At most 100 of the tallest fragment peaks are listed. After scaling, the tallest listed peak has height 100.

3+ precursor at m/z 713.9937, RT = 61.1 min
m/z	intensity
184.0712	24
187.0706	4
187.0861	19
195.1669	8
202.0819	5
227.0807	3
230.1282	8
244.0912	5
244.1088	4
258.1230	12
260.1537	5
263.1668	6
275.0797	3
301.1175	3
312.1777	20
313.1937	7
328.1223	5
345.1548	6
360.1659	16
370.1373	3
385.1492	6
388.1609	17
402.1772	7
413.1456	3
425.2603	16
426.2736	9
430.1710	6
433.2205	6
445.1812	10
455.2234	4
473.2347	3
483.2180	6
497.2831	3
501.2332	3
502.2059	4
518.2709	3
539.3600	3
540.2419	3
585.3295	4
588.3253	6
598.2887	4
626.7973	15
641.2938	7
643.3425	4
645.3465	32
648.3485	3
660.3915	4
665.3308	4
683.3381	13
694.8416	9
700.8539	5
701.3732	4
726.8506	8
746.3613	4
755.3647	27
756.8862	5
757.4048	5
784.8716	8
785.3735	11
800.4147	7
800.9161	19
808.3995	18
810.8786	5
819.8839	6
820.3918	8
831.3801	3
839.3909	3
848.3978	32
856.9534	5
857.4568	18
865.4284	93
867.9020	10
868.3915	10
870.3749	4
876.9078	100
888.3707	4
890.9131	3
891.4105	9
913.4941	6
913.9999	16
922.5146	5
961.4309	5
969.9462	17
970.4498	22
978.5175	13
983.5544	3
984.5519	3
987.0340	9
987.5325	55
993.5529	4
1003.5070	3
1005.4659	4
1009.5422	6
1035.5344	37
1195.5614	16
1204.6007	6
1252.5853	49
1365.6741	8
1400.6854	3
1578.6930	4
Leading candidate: [+43.0058]-SAWGGEGSLGC[+57.0215]GIGYGYLHR (99%)
Modified residues: carbamylation on the N-terminus and carbamidomethylation on C11 | Calculated monoisotopic mass: 2138.9592 Da | Taxon: Homo sapiens | Observed mass: 2138.959 Da
Ion assignments:
184.0712	b2-H2O
187.0706	internal GE
202.0819	b2
230.1282	internal AW-CO
244.0912	internal GGE
244.1088	internal WG
258.1230	internal AW
275.0797	internal GC[+57.0215]G
312.1777	y2
360.1659	a3
388.1609	b3
425.2603	y3
430.1710	internal WGGE
433.2205	y7^2
445.1812	b4
502.2059	b5
518.2709	y9^2
588.3253	y4
598.2887	y10^2
626.7973	y11^2
645.3465	y5
683.3381	y12^2
726.8506	y13^2
746.3613	y14-H2O^2
755.3647	y14^2
808.3995	y6
810.8786	y15-H2O^2
819.8839	y15^2
820.3918	y15^2 13C
839.3909	y16-H2O^2
848.3978	y16^2
865.4284	y7
867.9020	y17-H2O^2
868.3915	y17-NH3^2
870.3749	b9-H2O
876.9078	y17^2
961.4309	y18-NH3^2
969.9462	y18^2
970.4498	y18^2 13C
978.5175	y8
1005.4659	y19^2
1035.5344	y9
1195.5614	y10
1252.5853	y11
1365.6741	y12

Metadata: Sample origin: Homo sapiens. Sample conditions: strain: BT-474; material: cultured breast cancer cells; extract: full proteome, hydrophilic strong anion exchange fractionation; fraction: 19. The data were collected using HCD fragmentation.